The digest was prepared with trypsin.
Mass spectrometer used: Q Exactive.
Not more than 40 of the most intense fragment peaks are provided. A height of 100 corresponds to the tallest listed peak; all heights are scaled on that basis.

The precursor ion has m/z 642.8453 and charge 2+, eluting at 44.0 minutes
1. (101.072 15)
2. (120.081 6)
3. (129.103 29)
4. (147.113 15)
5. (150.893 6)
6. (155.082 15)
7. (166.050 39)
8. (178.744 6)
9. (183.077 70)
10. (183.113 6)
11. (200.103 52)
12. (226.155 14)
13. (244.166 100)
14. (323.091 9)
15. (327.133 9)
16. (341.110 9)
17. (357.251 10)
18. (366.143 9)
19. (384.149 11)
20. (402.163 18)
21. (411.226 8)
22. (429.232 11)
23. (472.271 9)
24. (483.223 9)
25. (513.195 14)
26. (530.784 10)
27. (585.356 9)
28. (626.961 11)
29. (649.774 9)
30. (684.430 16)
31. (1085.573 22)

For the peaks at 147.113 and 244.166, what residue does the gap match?
With a residue mass of 97.053, proline (P) matches the gap of 97.053.

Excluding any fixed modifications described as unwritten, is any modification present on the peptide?
No, nothing to report.

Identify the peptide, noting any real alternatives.
AQGGDATVIDLPK (secure, 99%)

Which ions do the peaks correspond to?
imm. Q 101.07; y1-H2O 129.10; y1 147.11; b2-NH3 183.08; b2 200.10; y2-H2O 226.16; y2 244.17; y3 357.25; int. TVID 429.23; y4 472.27; y5 585.36; y6 684.43; y11 1085.57